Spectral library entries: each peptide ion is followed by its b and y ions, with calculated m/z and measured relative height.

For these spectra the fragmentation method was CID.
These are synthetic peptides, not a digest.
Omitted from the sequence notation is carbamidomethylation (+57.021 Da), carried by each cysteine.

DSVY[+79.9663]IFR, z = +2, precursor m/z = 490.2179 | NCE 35
175.119  10 y1
203.066  8 b2
302.135  6 b3
322.187  21 y2
389.188  71 y5(2+)
432.704  10 y6(2+)
435.271  16 y3
545.164  8 b4
658.248  7 b5
678.301  100 y4
777.370  22 y5
805.317  5 b6

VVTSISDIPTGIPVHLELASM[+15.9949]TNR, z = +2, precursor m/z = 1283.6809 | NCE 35
500.308  3 b5
624.277  3 y5
692.356  3 y12(2+)
695.314  4 y6
702.367  7 b7
808.398  6 y7
815.451  10 b8
876.459  16 y16(2+)
933.001  39 y17(2+)
937.441  7 y8
1034.031  3 y19(2+)
1050.525  9 y9
1070.573  4 b11
1090.573  3 y20(2+)
1183.657  11 b12
1184.612  13 y22(2+)
1187.584  16 y10
1383.705  89 y12
1496.789  3 y13
1516.837  6 b15
1553.810  7 y14
1629.921  6 b16
1654.858  3 y15
1751.911  100 y16
1758.964  4 b17
1864.995  14 y17
1872.048  4 b18
1943.085  7 b19

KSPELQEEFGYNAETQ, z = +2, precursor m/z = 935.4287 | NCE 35
377.167  5 y3
442.230  8 b4
448.204  6 y4
471.232  1 b8(2+)
555.314  23 b5
562.247  15 y5
654.809  2 b11(2+)
683.372  33 b6
711.830  4 b12(2+)
725.310  14 y6
747.349  31 b13(2+)
782.332  29 y7
811.870  35 b14(2+)
812.415  60 b7
862.394  97 b15(2+)
941.457  19 b8
1058.443  18 y9
1088.526  100 b9
1145.547  27 b10
1187.485  22 y10
1308.611  82 b11
1315.544  21 y11
1422.654  38 b12
1428.628  10 y12
1493.691  48 b13
1622.733  72 b14
1654.723  19 y14
1723.781  9 b15

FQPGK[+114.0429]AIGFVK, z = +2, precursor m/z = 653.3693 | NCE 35
276.134  13 b2
450.271  3 y4
515.806  100 y9(2+)
634.392  3 y6
856.468  2 b7
933.552  1 y8
1030.604  46 y9
1159.626  1 b10